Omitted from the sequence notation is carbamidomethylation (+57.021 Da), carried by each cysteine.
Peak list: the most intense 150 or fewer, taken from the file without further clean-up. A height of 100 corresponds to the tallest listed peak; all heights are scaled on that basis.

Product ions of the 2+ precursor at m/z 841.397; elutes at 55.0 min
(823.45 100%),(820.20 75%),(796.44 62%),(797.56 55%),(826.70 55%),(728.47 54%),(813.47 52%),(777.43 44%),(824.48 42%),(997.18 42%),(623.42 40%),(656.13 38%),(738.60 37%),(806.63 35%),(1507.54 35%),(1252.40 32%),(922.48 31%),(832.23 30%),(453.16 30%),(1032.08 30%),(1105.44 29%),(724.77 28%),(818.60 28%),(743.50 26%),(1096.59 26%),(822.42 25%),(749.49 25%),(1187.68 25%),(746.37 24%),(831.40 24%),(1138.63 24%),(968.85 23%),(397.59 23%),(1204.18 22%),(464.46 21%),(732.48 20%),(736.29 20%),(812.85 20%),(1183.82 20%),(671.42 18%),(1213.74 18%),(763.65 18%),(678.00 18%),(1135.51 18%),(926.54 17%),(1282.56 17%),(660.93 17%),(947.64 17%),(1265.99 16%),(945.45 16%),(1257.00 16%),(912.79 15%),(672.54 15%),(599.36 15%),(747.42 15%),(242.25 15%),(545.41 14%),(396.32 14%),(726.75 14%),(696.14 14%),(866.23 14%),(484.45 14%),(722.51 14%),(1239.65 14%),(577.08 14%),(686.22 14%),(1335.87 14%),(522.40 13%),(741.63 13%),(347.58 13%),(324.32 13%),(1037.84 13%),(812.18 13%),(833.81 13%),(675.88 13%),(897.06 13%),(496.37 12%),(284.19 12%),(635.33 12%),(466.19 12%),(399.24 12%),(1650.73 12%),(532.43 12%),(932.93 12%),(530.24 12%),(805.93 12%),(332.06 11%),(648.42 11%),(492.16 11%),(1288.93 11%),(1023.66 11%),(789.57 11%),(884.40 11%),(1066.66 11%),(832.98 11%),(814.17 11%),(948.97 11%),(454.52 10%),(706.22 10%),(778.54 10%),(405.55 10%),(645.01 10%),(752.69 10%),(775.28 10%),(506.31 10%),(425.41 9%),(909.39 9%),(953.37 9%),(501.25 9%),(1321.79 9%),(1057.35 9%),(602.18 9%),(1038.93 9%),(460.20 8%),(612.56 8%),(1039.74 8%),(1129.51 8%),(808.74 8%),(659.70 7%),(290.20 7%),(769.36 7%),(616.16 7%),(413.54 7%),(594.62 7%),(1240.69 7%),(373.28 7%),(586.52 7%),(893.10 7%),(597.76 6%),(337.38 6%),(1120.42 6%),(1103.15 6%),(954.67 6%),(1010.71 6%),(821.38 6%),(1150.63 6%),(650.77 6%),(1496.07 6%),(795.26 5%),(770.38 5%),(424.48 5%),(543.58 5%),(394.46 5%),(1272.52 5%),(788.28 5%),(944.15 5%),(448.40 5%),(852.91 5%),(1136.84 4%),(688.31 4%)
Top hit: GNDIVCTAIDYLGDR, 0.99
Bond coverage: 10 of 14
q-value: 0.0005
Measured neutral mass: 1680.779 Da
Explained peaks: y2 290.20 | y4 460.20 | y5 623.42 | y6 738.60 | y8 922.48 | y9 1023.66 | y11 1282.56 | b8 831.40 | b12 1335.87 | b14 1507.54 | b9-H2O 926.54 | prec-H2O 2+ 832.23

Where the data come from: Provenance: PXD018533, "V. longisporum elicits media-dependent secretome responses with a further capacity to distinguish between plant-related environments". Biological source: Verticillium longisporum. The study compares the secreted proteins (exoproteome) of the vascular plant pathogen Verticillium longisporum grown in different media, including non-plant media, pectin-rich simulated xylem medium and xylem sap extracted from Brassica napus. Pre-grown mycelium was shifted into each medium for four days, and supernatant proteins were analysed by gel-based label-free LC-MS/MS. Supernatant proteins precipitated with TCA/acetone, separated by 12% SDS-PAGE, lanes cut into ten slices, in-gel trypsin digestion; C18 PepMap nano-LC with LTQ Velos Pro MS/MS; Proteome Discoverer Sequest/Mascot search, spectral counting. Sample conditions: strain: Vl43; material: culture supernatant (exoproteome); medium: simulated xylem medium; time: 4 days in test medium after 4 days pre-culture. Enzyme used for proteolysis: trypsin. MS2 spectra: CID, acquired on LTQ Orbitrap Velos. Expect fragment mass errors of up to 0.5 m/z.